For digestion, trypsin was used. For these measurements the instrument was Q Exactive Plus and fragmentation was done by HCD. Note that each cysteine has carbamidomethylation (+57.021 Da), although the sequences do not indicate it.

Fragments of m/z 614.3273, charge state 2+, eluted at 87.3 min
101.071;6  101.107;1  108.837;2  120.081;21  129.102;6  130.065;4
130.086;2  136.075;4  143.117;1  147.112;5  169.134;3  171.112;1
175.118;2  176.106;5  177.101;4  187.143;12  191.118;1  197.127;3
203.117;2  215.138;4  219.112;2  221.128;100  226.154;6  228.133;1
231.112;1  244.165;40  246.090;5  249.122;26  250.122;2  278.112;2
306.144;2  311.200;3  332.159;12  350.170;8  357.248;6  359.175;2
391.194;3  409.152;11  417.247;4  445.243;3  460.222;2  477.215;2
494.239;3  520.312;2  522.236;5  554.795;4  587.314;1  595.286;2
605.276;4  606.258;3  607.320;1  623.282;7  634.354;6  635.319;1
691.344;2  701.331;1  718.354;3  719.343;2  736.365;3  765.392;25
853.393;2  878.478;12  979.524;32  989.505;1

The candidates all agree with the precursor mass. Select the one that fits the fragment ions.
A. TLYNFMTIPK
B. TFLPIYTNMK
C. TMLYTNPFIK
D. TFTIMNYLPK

D - TFTIMNYLPK.

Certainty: 99%
Marked peaks: {"y1 +K": 147.112, "y2 +P": 244.165, "y3 +L": 357.248, "y4 +Y": 520.312, "y5 +N": 634.354, "y6 +M": 765.392, "y7 +I": 878.478, "y8 +T": 979.524, "b2 +TF": 249.122, "b3 +T": 350.170, "y1-H2O": 129.102, "y1-NH3": 130.086, "y2-H2O": 226.154, "y9-H2O(2+)": 554.795, "b2-H2O": 231.112, "b3-H2O": 332.159, "b4-H2O": 445.243, "b7-H2O": 853.393, "a2": 221.128, "int(TI-CO)": 187.143, "int(TI-H2O)": 197.127, "int(TI)": 215.138, "int(MN)": 246.090, "int(NY)": 278.112, "int(IMN)": 359.175, "int(NYL)": 391.194, "int(MNY)": 409.152, "int(TIMN)": 460.222, "int(IMNY)": 522.236, "immonium K": 101.107, "immonium F": 120.081, "immonium Y": 136.075}